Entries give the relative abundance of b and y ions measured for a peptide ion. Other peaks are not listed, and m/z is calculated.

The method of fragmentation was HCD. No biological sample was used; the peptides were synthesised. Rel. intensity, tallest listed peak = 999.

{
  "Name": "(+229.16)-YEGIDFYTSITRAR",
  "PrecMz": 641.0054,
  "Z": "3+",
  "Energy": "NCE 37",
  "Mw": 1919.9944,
  "peaks": [[175.119,678,"y1"],[246.156,71,"y2"],[308.698,36,"y5^2+"],[352.214,71,"y6^2+"],[393.234,107,"b1"],[402.257,71,"y3"],[402.738,71,"y7^2+"],[484.270,71,"y8^2+"],[503.305,71,"y4"],[522.276,143,"b2"],[557.804,642,"y9^2+"],[579.298,250,"b3"],[692.382,178,"b4"],[700.370,178,"y12^2+"],[703.421,143,"y6"],[764.891,107,"y13^2+"],[804.469,107,"y7"],[807.409,999,"b5"],[838.430,107,"b12^2+"],[873.949,71,"b13^2+"],[954.477,285,"b6"],[967.532,36,"y8"]]
}

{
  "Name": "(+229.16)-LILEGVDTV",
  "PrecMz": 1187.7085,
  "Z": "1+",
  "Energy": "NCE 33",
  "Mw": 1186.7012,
  "peaks": [[219.134,10,"y2"],[334.161,10,"y3"],[343.254,959,"b1"],[456.338,999,"b2"],[569.422,559,"b3"],[698.465,529,"b4"],[755.486,340,"b5"],[854.555,130,"b6"],[969.582,160,"b7"],[1070.630,20,"b8"]]
}

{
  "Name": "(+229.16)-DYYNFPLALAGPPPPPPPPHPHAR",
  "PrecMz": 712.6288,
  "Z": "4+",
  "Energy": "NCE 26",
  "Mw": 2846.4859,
  "peaks": [[400.553,154,"y11^3+"],[432.904,154,"y12^3+"],[454.746,154,"y8^2+"],[465.254,922,"y13^3+"],[480.268,154,"y4"],[503.272,384,"y9^2+"],[551.799,538,"y10^2+"],[600.325,999,"y11^2+"],[648.852,922,"y12^2+"],[697.378,922,"y13^2+"],[714.379,77,"y6"],[725.889,461,"y14^2+"],[726.397,384,"y21^3+"],[761.407,230,"y15^2+"],[785.367,230,"b4"],[811.432,77,"y7"],[817.949,77,"y16^2+"],[853.468,77,"y17^2+"],[908.485,154,"y8"],[932.435,768,"b5"],[1005.538,154,"y9"],[1102.590,154,"y10"],[1142.572,154,"b7"],[1199.643,230,"y11"],[1213.609,230,"b8"],[1397.730,77,"b10"],[1454.752,307,"b11"]]
}

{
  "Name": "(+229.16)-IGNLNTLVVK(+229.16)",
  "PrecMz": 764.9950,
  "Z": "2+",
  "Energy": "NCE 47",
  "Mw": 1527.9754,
  "peaks": [[343.254,619,"b1"],[376.276,999,"y1"],[400.276,480,"b2"],[475.344,539,"y2"],[514.319,879,"b3"],[574.413,300,"y3"],[627.403,290,"b4"],[687.497,100,"y4"],[741.446,460,"b5"],[788.544,60,"y5"],[842.493,310,"b6"],[902.587,50,"y6"],[955.577,180,"b7"],[1054.646,60,"b8"]]
}

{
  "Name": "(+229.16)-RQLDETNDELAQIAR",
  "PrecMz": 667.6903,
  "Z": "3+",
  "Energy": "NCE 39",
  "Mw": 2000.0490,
  "peaks": [[175.119,519,"y1"],[193.639,80,"b1^2+"],[246.156,140,"y2"],[257.669,130,"b2^2+"],[314.211,40,"b3^2+"],[359.240,110,"y3"],[371.724,999,"b4^2+"],[386.271,130,"b1"],[436.245,180,"b5^2+"],[486.769,60,"b6^2+"],[487.299,160,"y4"],[514.330,40,"b2"],[543.791,120,"b7^2+"],[558.336,460,"y5"],[601.304,679,"b8^2+"],[627.414,50,"b3"],[665.825,370,"b9^2+"],[671.420,300,"y6"],[722.367,80,"b10^2+"],[742.441,240,"b4"],[757.886,30,"b11^2+"],[800.462,280,"y7"],[871.484,70,"b5"],[913.976,30,"b14^2+"],[915.489,130,"y8"],[972.531,30,"b6"],[1029.532,100,"y9"],[1086.574,40,"b7"],[1130.580,70,"y10"],[1201.601,150,"b8"],[1259.623,60,"y11"],[1330.644,60,"b9"],[1374.650,20,"y12"],[1487.734,30,"y13"],[1514.765,10,"b11"]]
}